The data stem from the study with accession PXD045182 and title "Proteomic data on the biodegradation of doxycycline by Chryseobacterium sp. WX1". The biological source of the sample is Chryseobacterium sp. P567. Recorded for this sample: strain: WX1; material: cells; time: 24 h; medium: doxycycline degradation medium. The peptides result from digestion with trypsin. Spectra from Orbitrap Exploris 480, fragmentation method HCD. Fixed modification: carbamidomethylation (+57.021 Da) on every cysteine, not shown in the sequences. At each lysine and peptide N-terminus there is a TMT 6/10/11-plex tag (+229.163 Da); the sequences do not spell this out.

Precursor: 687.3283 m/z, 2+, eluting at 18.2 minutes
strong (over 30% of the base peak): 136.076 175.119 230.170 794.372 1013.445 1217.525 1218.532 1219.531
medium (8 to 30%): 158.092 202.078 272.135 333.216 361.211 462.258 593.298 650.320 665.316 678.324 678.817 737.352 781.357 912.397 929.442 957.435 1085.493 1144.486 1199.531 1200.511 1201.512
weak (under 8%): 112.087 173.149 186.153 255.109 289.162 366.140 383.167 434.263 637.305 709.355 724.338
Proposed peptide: MTMGSGYQNR [firm, 99%]
Chemical formula: C53[13C]4H93N16[15N]O18S2; Calculated mass: 1372.6430 Da; Bonds covered: 9 of 9; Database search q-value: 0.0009; Measured neutral mass: 1372.642 Da; Order not shown by the fragments: none
What each peak is: 175.12 y1, 289.16 y2, 637.31 y5, 724.34 y6, 781.36 y7, 912.40 y8, 1013.45 y9, 361.21 b1, 462.26 b2, 593.30 b3, 650.32 b4, 737.35 b5, 794.37 b6, 957.44 b7, 1085.49 b8, 1199.53 b9, 158.09 y1-NH3, 272.14 y2-NH3, 333.22 a1, 434.26 a2, 709.36 a5, 929.44 a7, 678.32 precursor-H2O++, 678.82 precursor-NH3++, 112.09 imm R-NH3, 136.08 imm Y, 230.17 cleaved tag